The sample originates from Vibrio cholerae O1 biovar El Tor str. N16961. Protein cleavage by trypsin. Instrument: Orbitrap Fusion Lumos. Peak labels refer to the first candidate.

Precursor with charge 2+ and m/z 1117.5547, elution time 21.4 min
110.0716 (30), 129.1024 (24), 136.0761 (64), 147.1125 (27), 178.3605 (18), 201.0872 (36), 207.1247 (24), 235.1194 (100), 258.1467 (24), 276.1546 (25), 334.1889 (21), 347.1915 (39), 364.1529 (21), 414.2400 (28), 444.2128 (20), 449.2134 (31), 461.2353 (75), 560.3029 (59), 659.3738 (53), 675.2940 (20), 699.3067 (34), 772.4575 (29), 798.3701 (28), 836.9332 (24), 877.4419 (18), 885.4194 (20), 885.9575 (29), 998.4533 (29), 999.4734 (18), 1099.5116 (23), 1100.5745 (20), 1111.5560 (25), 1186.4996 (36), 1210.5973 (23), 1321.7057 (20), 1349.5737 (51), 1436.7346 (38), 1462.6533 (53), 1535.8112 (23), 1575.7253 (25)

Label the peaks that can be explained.
y1 (147.1125) | y2 (276.1546) | y3 (347.1915) | y4 (461.2353) | y5 (560.3029) | y6 (659.3738) | y7 (772.4575) | y12 (1321.7057) | y13 (1436.7346) | y14 (1535.8112) | y15 2+ (836.9332) | b2 (201.0872) | b3 (364.1529) | b6 (699.3067) | b7 (798.3701) | b11 (1186.4996) | b12 (1349.5737) | b12 2+ (675.2940) | b13 (1462.6533) | b14 (1575.7253) | y1-H2O (129.1024) | y2-H2O (258.1467) | y4-NH3 (444.2128) | int. PH-CO (207.1247) | int. PH (235.1194) | int. PHV (334.1889) | int. PHVD (449.2134) | immonium H (110.0716) | immonium Y (136.0761)

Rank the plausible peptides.
AEYTPHVDTGDYIIVVNAEK (prob. 99%)

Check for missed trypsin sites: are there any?
Missed cleavages: none.

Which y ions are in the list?
y1, y2, y3, y4, y5, y6, y7, y12, y13, y14 and y15.

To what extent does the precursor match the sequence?
We calculate m/z 1117.5524, so the error is +2.0 ppm.

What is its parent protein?
Large ribosomal subunit protein uL13 (rplM, Q9KUF1), residues 42 to 61.